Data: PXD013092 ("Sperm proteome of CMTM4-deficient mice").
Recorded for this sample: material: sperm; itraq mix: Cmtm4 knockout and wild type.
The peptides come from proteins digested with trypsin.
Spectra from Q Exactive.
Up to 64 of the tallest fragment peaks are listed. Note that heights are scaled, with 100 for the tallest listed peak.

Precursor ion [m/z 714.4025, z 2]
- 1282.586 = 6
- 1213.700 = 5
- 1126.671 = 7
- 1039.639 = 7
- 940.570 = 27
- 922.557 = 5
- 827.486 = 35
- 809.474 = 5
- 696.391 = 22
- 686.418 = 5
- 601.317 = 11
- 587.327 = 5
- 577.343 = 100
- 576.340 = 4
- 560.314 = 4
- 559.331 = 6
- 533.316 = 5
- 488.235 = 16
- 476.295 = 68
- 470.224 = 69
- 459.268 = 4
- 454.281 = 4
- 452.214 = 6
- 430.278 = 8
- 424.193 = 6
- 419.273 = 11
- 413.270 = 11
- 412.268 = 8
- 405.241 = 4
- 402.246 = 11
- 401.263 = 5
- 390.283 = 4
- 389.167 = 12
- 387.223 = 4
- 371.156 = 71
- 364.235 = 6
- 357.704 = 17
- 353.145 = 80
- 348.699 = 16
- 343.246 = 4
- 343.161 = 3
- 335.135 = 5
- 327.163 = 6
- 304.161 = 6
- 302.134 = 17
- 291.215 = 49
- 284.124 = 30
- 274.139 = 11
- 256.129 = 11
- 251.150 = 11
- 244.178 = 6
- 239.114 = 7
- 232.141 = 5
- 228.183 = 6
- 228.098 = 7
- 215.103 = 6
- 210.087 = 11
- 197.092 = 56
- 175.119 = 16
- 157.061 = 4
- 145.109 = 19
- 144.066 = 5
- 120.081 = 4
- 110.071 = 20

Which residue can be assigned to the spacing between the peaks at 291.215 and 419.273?
The difference is 128.058, which corresponds to glutamine (Q), residue mass 128.059.

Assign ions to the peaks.
y1 291.22, y2 419.27, y3 476.30, y4 577.34, y6 827.49, y7 940.57, y8 1039.64, y9 1126.67, y10 1213.70, b1 144.07, b2 215.10, b3 302.13, b4 389.17, b5 488.24, b6 601.32, y2-H2O 401.26, y2-NH3 402.25, y3-NH3 459.27, y4-H2O 559.33, y4-NH3 560.31, y6-H2O 809.47, y6-H2O++ 405.24, y7-H2O 922.56, b2-H2O 197.09, b3-H2O 284.12, b4-H2O 371.16, b5-H2O 470.22, b7-H2O 696.39, a3 274.14, internal-HT 239.11, internal-LH 251.15, internal-LLH 364.24, internal-SSVL 387.22, internal-HTGQ 424.19, imm H 110.07, cleaved tag 145.11

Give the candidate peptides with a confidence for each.
1. (ac)-TASSVLLHTGQK(itraq4) (99%)

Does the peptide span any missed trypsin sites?
Missed sites: 0.

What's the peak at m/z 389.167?
That's b4 at m/z 389.167, in other words the first 4 residues (TASS), charge 1+.

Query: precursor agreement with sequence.
The mass error is +0.2 ppm, as the calculated m/z is 714.4024.